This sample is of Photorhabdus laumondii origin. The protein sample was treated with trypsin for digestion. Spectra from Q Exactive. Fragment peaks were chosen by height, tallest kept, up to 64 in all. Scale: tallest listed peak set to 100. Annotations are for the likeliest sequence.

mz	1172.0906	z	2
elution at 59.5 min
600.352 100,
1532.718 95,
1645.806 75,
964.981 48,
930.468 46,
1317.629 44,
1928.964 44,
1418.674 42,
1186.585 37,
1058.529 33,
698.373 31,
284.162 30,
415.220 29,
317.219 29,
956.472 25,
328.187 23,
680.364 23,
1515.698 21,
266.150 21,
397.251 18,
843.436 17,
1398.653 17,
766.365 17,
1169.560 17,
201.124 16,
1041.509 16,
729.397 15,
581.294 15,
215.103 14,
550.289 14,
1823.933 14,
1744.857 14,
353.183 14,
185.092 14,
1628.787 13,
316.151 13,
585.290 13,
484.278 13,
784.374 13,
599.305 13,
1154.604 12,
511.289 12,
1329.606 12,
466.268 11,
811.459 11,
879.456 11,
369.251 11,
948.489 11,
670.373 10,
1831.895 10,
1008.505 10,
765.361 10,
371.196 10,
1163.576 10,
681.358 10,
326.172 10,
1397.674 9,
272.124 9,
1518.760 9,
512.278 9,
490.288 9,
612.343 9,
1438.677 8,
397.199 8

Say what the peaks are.
317.219 y3 +GIK; 600.352 y5 +PW; 729.397 y6 +E; 843.436 y7 +N; 930.468 y8 +S; 1058.529 y9 +Q; 1186.585 y10 +Q; 1317.629 y11 +M; 1418.674 y12 +T; 1532.718 y13 +N; 1645.806 y14 +I; 1744.857 y15 +V; 1831.895 y16 +S; 1928.964 y17 +P; 964.981 y17++; 1008.505 y18++ +S; 215.103 b2 +VD; 328.187 b3 +I; 415.220 b4 +S; 512.278 b5 +P; 599.305 b6 +S; 698.373 b7 +V; 811.459 b8 +I; 1041.509 y9-NH3; 1169.560 y10-NH3; 585.290 y10-NH3++; 1515.698 y13-NH3; 1628.787 y14-NH3; 956.472 y17-NH3++; 581.294 b6-H2O; 680.364 b7-H2O; 484.278 a5; 670.373 a7; 1163.576 parent-NH3++; 185.092 internal-SP; 201.124 internal-IS; 266.150 internal-PSV-H2O; 272.124 internal-SPS; 284.162 internal-PSV; 316.151 internal-DIS; 371.196 internal-SPSV; 397.251 internal-PSVI; 511.289 internal-PSVIN; 612.343 internal-PSVINT; 681.358 b7-H2O isotope

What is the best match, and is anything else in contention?
VDISPSVINTMQQSNEPWGIK, probability 0.99

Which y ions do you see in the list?
y3, y5, y6, y7, y8, y9, y10, y11, y12, y13, y14, y15, y16, y17 and y18.

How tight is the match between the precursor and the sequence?
The calculated m/z equals 1172.0861; accordingly, the error equals +3.8 ppm.